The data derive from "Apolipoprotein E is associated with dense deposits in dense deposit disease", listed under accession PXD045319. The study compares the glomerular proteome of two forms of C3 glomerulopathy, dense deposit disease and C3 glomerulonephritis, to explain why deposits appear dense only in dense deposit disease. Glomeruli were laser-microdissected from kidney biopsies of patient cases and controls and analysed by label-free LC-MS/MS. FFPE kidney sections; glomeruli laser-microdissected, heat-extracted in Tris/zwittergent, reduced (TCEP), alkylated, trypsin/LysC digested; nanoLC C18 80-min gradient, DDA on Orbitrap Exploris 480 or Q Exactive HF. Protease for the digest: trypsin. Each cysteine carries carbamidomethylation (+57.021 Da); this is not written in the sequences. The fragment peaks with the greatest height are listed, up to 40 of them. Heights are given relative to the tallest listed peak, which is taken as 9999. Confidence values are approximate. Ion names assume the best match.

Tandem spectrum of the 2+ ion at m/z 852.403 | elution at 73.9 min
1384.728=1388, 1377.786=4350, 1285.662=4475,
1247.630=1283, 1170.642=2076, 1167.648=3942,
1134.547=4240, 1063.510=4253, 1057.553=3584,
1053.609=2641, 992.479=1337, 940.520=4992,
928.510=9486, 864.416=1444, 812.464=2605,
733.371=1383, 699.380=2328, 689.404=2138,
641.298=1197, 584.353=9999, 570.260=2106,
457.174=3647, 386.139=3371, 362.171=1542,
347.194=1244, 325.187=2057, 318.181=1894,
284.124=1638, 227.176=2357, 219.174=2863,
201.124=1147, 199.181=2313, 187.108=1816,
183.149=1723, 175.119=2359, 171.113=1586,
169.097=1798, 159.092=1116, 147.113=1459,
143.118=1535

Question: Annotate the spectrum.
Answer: {"y1": 147.11, "internal DPA": 284.12, "y3": 347.19, "b3": 386.14, "b4": 457.17, "b5": 570.26, "b6": 641.30, "y7": 733.37, "y8": 864.42, "y9": 992.48, "y10": 1063.51, "y11": 1134.55, "y12": 1247.63}

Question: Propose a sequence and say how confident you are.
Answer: [+42.0106]-MDPALAAQMSEAVAEK, 99%
Probable co-eluting peptide: AVFVDLEPTVIDEVR (2+), giving b2 171.11, y1 175.12, b3 318.18, y8 928.51, y9 1057.55, y10 1170.64, y11 1285.66, y12 1384.73